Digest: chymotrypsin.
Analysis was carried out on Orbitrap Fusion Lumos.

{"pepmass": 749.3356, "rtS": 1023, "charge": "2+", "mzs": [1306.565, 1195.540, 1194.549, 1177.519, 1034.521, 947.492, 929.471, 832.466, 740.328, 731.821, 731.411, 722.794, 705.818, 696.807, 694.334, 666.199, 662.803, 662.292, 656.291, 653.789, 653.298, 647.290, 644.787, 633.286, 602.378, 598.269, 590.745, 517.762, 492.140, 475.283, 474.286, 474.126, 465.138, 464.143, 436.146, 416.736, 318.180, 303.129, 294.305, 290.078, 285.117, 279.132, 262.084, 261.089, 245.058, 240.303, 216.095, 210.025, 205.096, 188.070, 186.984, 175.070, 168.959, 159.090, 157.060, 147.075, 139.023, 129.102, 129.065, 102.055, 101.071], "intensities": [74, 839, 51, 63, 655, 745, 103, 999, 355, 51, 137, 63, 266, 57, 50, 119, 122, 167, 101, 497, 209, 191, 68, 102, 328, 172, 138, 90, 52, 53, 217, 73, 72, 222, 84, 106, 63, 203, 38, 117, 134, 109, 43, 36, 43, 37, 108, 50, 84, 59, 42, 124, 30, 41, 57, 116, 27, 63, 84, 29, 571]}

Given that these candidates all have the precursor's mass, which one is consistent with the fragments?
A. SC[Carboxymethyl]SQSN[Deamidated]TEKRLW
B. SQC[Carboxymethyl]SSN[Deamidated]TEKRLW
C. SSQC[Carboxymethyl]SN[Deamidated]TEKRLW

The peptide is SSQC[Carboxymethyl]SN[Deamidated]TEKRLW (C).

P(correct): 0.99
Fragment annotation: immonium Q at 101.071, immonium E at 102.055, a2 at 147.075, b2-H2O at 157.060, immonium W at 159.090, b2 at 175.070, y1 at 205.096, internal SQ at 216.095, internal QC[Carboxymethyl]-CO at 262.084, b3-H2O at 285.117, internal QC[Carboxymethyl] at 290.078, b3 at 303.129, y2 at 318.180, y6++ at 416.736, a4 at 436.146, b4 at 464.143, y3 at 474.286, internal QC[Carboxymethyl]SN[Deamidated] at 492.140, y8++ at 517.762, b10++ at 590.745, y9++ at 598.269, y4 at 602.378, b11++ at 647.290, y10-H2O++ at 653.298, y10-NH3++ at 653.789, y10++ at 662.292, b6 at 666.199, y11-H2O++ at 696.807, y11++ at 705.818, y5 at 731.411, precursor-H2O++ at 740.328, y6 at 832.466, y7-H2O at 929.471, y7 at 947.492, y8 at 1034.521, y9-H2O at 1177.519, y9 at 1195.540, y10-NH3 at 1306.565